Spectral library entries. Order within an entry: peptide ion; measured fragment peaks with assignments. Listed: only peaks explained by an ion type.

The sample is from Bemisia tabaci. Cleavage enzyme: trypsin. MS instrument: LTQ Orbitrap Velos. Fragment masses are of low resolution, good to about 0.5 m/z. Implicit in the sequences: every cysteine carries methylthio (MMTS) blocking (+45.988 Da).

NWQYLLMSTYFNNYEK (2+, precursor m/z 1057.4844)
553.2	10	y4
592.4	10	b4
667.3	28	y5
668.4	7	y5 isotope
688.2	13	b5-NH3
705.4	14	b5 or y11++
801.4	36	b6-NH3
802.4	9	b6-NH3 isotope
814.4	45	y6
815.4	14	y6 isotope
818.4	29	b6
819.4	12	b6 isotope
907.3	6	y14++
932.4	44	b7-NH3
933.4	10	b7-NH3 isotope
949.4	33	b7
950.4	12	b7 isotope
977.4	47	y7
978.4	22	y7 isotope
1019.4	11	b8-NH3
1036.4	16	b8
1037.4	5	b8 isotope
1078.4	39	y8
1079.3	18	y8 isotope
1119.4	8	b9-H2O
1120.4	9	b9-NH3
1148.3	10	y9-NH3
1165.4	100	y9
1166.4	41	y9 isotope
1278.5	7	y10-H2O
1282.5	18	b10-H2O
1283.4	10	b10-H2O isotope
1296.4	65	y10
1297.4	46	y10 isotope
1409.5	43	y11
1410.5	28	y11 isotope
1447.4	8	b11
1448.5	9	b11 isotope
1522.5	13	y12
1523.6	12	y12 isotope
1561.7	6	b12
1562.6	6	b12 isotope
1685.6	13	y13
1686.7	10	y13 isotope
How sure: almost certain, 99%

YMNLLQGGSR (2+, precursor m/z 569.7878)
267.3	25	a2
295.4	18	b2
376.5	66	y4
377.5	6	y4 isotope
409.4	27	b3
410.5	5	b3 isotope
423.1	9	y8++
487.3	9	y5-NH3
488.4	9	y9++
494.3	22	a4
504.3	98	y5
522.2	38	b4
523.3	7	b4 isotope
561.1	57	precursor-H2O++
607.3	11	a5
617.4	94	y6
618.3	37	y6 isotope
635.3	33	b5
636.3	9	b5 isotope
730.4	31	y7
731.4	7	y7 isotope
746.4	13	b6-NH3
747.4	5	b6-NH3 isotope
763.3	28	b6
764.4	6	b6 isotope
803.4	5	b7-NH3
820.3	5	b7
827.4	6	y8-NH3
844.4	100	y8
845.4	31	y8 isotope
How sure: almost certain, 99%

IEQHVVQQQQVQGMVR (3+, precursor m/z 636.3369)
462.3	45	y4
463.4	10	y4 isotope
481.9	21	b8++
545.9	48	b9++
579.3	19	a5
590.3	73	y5
591.3	23	y5 isotope
601.5	42	y10++
607.3	9	b5
609.9	100	b10++
659.5	61	b11++
689.3	55	y6
690.4	17	y6 isotope
706.4	28	b6
707.3	10	b6 isotope
723.5	36	b12++
751.9	15	b13++
817.4	55	y7
818.5	18	y7 isotope
832.9	9	y14++
834.4	27	b7
835.4	14	b7 isotope
867.1	20	b15++
962.4	13	b8
1090.4	9	b9
How sure: almost certain, 99%

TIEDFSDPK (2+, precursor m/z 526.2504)
187.2	18	a2
215.1	12	b2
244.2	9	y2
446.3	3	y4
459.3	2	b4
517.4	12	precursor-H2O++
593.2	4	y5
594.3	1	y5 isotope
693.3	2	b6
708.3	10	y6
790.3	3	b7-H2O
808.3	18	b7
809.3	2	b7 isotope
837.3	100	y7
838.3	8	y7 isotope
How sure: almost certain, 99%

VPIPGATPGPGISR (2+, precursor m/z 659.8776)
197.2	3	b2
428.4	9	y9++
496.4	13	y11-H2O++
505.4	100	y11++
529.3	5	y5
535.3	3	b6
561.9	22	y12++
586.2	3	y6
610.5	4	y13++
618.3	3	b7-H2O
636.3	6	b7
651.1	22	precursor-H2O++
683.4	28	y7
684.4	8	y7 isotope
784.3	9	y8
785.5	3	y8 isotope
912.4	6	y10
913.4	2	y10 isotope
1009.4	70	y11
1010.4	30	y11 isotope
1122.5	5	y12
1123.4	2	y12 isotope
How sure: almost certain, 99%